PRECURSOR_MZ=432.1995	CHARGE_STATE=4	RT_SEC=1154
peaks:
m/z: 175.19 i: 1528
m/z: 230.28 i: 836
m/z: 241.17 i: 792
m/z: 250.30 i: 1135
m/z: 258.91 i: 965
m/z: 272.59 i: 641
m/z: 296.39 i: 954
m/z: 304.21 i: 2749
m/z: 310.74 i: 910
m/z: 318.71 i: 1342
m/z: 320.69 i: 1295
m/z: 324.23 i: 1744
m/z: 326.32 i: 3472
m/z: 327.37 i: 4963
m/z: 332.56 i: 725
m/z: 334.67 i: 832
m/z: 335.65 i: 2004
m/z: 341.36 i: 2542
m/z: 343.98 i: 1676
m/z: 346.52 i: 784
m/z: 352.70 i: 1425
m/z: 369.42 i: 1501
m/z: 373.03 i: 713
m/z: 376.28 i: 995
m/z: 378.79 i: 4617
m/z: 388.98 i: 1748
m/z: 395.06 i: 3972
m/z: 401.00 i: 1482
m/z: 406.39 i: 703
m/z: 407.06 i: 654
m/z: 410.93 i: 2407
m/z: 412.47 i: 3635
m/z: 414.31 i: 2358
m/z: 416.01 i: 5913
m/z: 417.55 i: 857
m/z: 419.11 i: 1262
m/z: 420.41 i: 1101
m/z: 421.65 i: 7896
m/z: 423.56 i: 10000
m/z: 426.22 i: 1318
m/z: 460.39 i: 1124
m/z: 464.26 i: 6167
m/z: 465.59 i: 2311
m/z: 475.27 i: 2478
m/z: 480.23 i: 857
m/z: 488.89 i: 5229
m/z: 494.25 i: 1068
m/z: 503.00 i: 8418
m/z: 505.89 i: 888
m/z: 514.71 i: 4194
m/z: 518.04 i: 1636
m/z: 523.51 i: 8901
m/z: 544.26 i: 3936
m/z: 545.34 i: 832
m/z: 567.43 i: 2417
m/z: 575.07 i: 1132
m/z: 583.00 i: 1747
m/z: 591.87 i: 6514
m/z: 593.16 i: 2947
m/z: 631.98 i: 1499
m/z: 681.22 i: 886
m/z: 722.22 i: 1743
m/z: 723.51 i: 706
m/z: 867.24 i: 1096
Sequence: (tmt)-WQHWHEEC(cam)ER
Assignment confidence: near certain, 99%
PTMs: a TMT 6/10/11-plex tag on the N-terminus and carbamidomethylation on C8 | Formula: C73[13C]4H105N22[15N]O21S | Bonds covered: 9 of 9 | Protein match: Nuclear pore complex protein Nup85 (NUP85, Q9BW27) | Protein positions: 258-267 | Taxon: Homo sapiens | Neutral mass: 1724.769 Da
Peak annotations:
175.19 y1
272.59 b2²⁺
304.21 y2
341.36 b3²⁺
378.79 b6³⁺
395.06 y8³⁺
416.01 b1
464.26 y3
503.00 b5²⁺
523.51 y7²⁺
544.26 b2
545.34 b2+i
567.43 b6²⁺
591.87 y8²⁺
593.16 y4
631.98 b7²⁺
681.22 b3
722.22 y5
867.24 b4

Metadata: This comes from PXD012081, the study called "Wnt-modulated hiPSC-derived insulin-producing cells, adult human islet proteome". Organism: Homo sapiens. Conditions of this sample: run type: fraction series; material: hiPSC-derived pancreatic endocrine cells and adult pancreatic islets (mixed in TMT pool); extract: basic pH reversed-phase peptide fraction. Cleaved with trypsin. Instrument: Orbitrap Fusion, CID. Expect fragment mass errors of up to 0.5 m/z.